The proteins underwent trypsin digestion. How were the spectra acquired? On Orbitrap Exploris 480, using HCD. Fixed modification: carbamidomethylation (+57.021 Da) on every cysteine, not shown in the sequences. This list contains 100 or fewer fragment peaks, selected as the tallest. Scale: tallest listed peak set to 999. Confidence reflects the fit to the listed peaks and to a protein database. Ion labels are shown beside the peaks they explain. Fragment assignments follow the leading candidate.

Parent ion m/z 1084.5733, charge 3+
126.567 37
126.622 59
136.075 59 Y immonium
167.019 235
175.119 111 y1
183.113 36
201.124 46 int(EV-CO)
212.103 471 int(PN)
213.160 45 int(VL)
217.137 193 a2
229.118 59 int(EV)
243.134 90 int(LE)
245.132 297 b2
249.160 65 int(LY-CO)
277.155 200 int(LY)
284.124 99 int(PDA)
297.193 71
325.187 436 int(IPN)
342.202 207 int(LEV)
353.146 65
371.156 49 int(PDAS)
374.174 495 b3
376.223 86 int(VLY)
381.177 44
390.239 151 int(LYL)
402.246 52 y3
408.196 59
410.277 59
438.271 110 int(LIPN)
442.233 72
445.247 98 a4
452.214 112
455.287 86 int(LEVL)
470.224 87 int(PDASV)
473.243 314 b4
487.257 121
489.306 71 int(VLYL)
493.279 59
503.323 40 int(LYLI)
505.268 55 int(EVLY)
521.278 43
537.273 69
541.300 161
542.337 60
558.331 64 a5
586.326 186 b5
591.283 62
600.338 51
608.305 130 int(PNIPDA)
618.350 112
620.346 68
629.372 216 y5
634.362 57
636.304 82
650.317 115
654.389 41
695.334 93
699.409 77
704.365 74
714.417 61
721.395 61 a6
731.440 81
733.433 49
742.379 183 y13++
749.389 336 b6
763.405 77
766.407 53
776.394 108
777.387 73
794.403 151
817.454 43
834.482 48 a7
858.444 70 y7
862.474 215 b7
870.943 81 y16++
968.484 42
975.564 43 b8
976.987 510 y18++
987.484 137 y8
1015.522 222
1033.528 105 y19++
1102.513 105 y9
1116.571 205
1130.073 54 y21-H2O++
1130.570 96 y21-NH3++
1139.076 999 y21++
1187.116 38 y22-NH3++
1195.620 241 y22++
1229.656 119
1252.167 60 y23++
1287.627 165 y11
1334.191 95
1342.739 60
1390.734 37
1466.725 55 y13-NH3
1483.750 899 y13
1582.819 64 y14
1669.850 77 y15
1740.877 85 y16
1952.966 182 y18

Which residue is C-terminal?
Arginine, symbol R.

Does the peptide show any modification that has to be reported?
Negative.

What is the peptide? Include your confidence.
MLEVLYLIPNIPDASVPVGKDENDNIQVR
Certainty: 0.99

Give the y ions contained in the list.
y1, y3, y5, y7, y8, y9, y11, y13, y14, y15, y16, y18, y19, y21, y22 and y23.